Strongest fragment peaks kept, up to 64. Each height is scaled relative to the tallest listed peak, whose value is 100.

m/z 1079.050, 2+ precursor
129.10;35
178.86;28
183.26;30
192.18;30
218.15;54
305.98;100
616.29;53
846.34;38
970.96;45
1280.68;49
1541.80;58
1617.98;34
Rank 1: VELKGTVRPANDFNPDADAK
ID confidence: low, 60%
Next best: other (low, 40%)
Neutral mass: 2156.085 Da
Labelled peaks:
y1-H2O	129.10
y2	218.15
y6	616.29
b12	1280.68
b14	1541.80

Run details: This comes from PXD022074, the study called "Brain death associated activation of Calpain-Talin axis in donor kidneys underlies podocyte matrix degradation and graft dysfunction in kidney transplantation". Taxon: Homo sapiens. Digestion was done with trypsin. Recorded on Q Exactive HF.